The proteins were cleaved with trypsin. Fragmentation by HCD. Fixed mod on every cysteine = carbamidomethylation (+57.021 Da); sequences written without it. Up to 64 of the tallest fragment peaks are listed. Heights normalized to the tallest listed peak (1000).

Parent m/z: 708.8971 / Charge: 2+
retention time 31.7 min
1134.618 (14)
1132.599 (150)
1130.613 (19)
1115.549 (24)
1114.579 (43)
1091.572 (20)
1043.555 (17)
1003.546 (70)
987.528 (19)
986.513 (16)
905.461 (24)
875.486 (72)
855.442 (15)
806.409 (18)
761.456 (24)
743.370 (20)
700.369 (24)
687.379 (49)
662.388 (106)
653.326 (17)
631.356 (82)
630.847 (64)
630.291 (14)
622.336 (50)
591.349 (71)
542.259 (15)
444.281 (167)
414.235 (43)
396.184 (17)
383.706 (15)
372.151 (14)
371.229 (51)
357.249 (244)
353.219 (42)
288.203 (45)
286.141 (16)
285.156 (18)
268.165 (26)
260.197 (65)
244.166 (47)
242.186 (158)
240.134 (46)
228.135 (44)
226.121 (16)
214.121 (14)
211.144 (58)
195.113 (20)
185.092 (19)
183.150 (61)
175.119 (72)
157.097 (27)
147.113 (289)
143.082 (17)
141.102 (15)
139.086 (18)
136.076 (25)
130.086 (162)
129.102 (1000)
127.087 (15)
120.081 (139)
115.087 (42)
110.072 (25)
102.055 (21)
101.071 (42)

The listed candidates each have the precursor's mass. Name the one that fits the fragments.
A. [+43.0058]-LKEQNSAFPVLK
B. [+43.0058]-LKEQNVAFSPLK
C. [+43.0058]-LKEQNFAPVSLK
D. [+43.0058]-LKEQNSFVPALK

Final answer: B, [+43.0058]-LKEQNVAFSPLK.

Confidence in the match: very strong
Fragment assignments: 101.071 [immonium Q], 102.055 [immonium E], 120.081 [immonium F], 129.102 [a1+], 130.086 [y1-NH3+], 147.113 [y1+], 157.097 [b1+], 183.150 [internal PL-CO], 185.092 [internal SP], 211.144 [internal PL], 242.186 [y2-H2O+], 260.197 [y2+], 268.165 [b2-NH3+], 285.156 [internal NVA], 357.249 [y3+], 372.151 [internal EQN], 414.235 [b3+], 444.281 [y4+], 591.349 [y5+], 622.336 [y11-NH3++], 630.847 [y11++], 662.388 [y6+], 761.456 [y7+], 1003.546 [y9+], 1114.579 [y10-H2O+], 1132.599 [y10+]